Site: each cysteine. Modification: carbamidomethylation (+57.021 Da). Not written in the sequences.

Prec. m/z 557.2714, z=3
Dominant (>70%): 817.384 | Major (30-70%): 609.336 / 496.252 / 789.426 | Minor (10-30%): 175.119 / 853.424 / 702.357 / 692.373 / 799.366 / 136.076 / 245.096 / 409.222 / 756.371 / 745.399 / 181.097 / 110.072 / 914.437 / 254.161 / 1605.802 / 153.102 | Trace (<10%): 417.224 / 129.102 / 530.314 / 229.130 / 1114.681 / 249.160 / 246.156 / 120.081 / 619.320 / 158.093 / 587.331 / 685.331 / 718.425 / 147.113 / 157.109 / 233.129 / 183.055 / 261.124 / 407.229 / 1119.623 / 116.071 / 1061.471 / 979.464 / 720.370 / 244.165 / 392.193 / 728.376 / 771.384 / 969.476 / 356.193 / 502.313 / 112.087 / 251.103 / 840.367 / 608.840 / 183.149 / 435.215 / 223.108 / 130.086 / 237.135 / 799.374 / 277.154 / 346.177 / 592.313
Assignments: imm(R-NH3) = 112.087, imm(Y) = 136.076, y1-H2O = 157.109, y1-NH3 = 158.093, y1 = 175.119, int(SY-CO) = 223.108, y2-NH3 = 229.130, int(PY-CO) = 233.129, b2-NH3 = 237.135, int(PM[+15.9949]) = 245.096, y2 = 246.156, int(YI-CO) = 249.160, int(SY) = 251.103, b2 = 254.161, int(PY) = 261.124, int(YI) = 277.154, y3-NH3 = 392.193, y3 = 409.222, b3 = 417.224, y4 = 496.252, a4 = 502.313, b4 = 530.314, b5 = 587.331, y5-NH3 = 592.313, y5 = 609.336, b6-NH3 = 685.331, y6-CH4SO = 692.373, b6 = 702.357, y6 = 756.371, y7-CH4SO = 789.426, b7-H2O = 799.374, b7 = 817.384, y7 = 853.424, b8 = 914.437, b9 = 1061.471
Ranking:
* RPYIGDDPM[+15.9949]LSYAR (highly likely, 90%)
* RPYLGDDPM[+15.9949]LSYAR (less likely, 10%)
Mass alone cannot separate the I and L versions.
Calculated mass: 1668.7930 Da
Mass error: -0.4 ppm
Matched intensity: 74%
Cleavages seen: 12 of 13
Measured neutral mass: 1668.792 Da

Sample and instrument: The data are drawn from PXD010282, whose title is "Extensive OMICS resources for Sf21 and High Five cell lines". The study's record names Spodoptera frugiperda and Trichoplusia ni. Sample conditions: strain: Sf21; material: cells; extract: tryptic peptides, high pH reversed-phase prefractionated; method: MaxQuant Andromeda peak list, HCD FTMS. The proteins had been digested by trypsin. The software merged each recognised isotope cluster into one peak at charge 1.